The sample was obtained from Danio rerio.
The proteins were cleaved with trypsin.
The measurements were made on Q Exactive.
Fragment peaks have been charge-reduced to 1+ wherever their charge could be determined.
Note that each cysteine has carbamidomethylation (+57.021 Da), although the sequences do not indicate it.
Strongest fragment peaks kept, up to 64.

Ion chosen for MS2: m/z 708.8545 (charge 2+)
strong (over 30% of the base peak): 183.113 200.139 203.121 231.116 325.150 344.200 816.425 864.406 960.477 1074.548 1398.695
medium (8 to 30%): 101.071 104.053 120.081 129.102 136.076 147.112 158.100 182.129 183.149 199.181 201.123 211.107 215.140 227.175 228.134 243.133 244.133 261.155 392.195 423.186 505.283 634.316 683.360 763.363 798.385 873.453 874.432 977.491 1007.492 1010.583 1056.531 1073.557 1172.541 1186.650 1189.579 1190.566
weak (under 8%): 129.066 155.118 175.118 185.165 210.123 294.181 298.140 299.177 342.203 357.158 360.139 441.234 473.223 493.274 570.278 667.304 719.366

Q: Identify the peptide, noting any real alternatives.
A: QVDPLTEELMNK
Assignment confidence: firm

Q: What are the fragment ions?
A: y9 at 1074.548 | y8-NH3 at 960.477 | a2 at 200.139 | y7 at 864.406 | b3-H2O at 325.150 | internal EL at 243.133 | y1-H2O at 129.102 | b2-NH3 at 211.107 | y6 at 763.363 | y1 at 147.112 | y10 at 1189.579 | y2 at 261.155 | b2 at 228.134 | internal LT at 215.140 | b4-NH3 at 423.186 | y3 at 392.195 | imm M at 104.053 | y9-H2O at 1056.531 | a1 at 101.071 | y10-NH3 at 1172.541 | y5 at 634.316 | internal PLTEEL at 683.360 | y8 at 977.491 | y4 at 505.283 | b2-H2O at 210.123 | internal LTEE at 473.223 | internal PLTEE at 570.278 | internal PLTE at 441.234 | internal TEE at 360.139